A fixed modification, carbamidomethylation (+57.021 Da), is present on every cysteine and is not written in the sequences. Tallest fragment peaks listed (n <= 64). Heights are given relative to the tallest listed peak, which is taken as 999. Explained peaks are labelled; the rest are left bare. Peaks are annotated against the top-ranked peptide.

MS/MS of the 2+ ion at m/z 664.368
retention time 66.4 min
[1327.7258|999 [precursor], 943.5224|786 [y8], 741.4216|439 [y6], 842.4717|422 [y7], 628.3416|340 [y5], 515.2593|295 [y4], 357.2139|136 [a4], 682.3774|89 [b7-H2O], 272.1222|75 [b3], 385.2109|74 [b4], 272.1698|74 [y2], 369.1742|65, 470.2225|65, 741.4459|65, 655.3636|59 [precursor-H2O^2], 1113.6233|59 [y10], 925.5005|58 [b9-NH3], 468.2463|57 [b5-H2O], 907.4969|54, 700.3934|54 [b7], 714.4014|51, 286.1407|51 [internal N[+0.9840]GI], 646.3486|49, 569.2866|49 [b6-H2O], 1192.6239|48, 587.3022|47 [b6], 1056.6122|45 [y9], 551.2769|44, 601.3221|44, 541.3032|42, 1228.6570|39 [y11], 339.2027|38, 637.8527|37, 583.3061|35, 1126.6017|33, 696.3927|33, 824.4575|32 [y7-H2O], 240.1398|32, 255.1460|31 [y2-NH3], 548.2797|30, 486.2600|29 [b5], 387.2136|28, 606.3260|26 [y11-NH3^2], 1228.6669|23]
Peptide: VN[+0.9840]GITTLIENPR, probability 99%
PTMs: deamidation on N2; Formula: C57H98N16O20; Monoisotopic mass: 1326.7143 Da; Intensity explained: 84%; Backbone bonds with an ion: 9 of 11; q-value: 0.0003; From protein: Uncharacterized protein (A0A6M4B9T0); Measured neutral mass: 1326.721 Da

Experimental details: The digestion used trypsin. Instrument used: timsTOF HT.